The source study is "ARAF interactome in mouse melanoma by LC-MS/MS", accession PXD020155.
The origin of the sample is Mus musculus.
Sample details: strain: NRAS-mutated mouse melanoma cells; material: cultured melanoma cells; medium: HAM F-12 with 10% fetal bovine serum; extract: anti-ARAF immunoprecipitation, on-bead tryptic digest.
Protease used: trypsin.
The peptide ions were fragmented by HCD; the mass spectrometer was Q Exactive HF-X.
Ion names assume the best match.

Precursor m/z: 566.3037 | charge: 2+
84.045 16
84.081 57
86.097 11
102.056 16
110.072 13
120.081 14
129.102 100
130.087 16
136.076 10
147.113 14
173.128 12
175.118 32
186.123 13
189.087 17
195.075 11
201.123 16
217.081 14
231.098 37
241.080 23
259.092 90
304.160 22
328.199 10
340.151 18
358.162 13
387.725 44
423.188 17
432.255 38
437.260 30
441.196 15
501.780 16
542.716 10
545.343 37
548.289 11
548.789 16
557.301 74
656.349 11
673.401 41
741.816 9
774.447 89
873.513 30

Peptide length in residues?
9 residues.

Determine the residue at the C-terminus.
It is arginine (R).

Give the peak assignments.
- y1, 175.118
- y2, 304.160
- y3, 432.255
- y4, 545.343
- y5, 673.401
- y6, 774.447
- y6(2+), 387.725
- y7, 873.513
- y7(2+), 437.260
- y8(2+), 501.780
- b2, 259.092
- b3, 358.162
- y5-H2O(2+), 328.199
- b2-H2O, 241.080
- b3-H2O, 340.151
- b4-H2O, 441.196
- a1, 102.056
- a2, 231.098
- prec-H2O(2+), 557.301
- int VT-CO, 173.128
- int VT, 201.123
- imm E-H2O, 84.045
- imm K-NH3, 84.081
- imm L/I, 86.097

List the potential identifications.
EEVTQLKER
Posterior probability: 99%

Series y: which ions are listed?
y1, y2, y3, y4, y5, y6, y7 and y8.